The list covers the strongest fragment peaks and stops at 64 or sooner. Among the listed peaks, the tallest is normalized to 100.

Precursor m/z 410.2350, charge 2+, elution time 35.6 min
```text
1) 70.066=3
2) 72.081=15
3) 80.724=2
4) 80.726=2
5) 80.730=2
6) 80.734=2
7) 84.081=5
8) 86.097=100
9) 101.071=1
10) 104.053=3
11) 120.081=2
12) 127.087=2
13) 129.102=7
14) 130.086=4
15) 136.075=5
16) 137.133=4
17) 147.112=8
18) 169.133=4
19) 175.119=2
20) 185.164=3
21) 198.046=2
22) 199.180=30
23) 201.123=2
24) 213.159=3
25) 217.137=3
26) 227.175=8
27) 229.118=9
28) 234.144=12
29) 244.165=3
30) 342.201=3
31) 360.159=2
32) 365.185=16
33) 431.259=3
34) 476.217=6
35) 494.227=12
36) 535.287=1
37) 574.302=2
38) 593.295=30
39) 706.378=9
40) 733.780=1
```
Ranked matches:
  ILVEMSK, confident
Elemental formula: C36H66N8O11S | Mass error: -2.1 ppm | Intensity explained: 86% | Bond coverage: 6 of 6 | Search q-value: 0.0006 | Observed mass: 818.455 Da | Order taken from the database: none
Ion assignments: 72.081 is imm(V), 84.081 is imm(K-NH3), 86.097 is imm(L/I), 104.053 is imm(M), 129.102 is y1-H2O, 130.086 is y1-NH3, 147.112 is y1, 185.164 is internal LV-CO, 199.180 is a2, 201.123 is internal VE-CO, 213.159 is internal LV, 227.175 is b2, 229.118 is internal VE, 234.144 is y2, 342.201 is internal LVE, 360.159 is internal VEM, 365.185 is y3, 476.217 is y4-H2O, 494.227 is y4, 593.295 is y5, 706.378 is y6

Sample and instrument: Organism: Schistosoma mansoni. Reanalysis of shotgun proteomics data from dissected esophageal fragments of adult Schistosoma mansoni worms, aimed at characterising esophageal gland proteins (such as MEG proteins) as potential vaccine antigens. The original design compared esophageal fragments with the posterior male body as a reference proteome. Conditions of this sample: material: esophageal fragment of adult worm; time: adult, 45 days after mouse infection. The digestion used trypsin. Analysis was carried out on Q Exactive HF.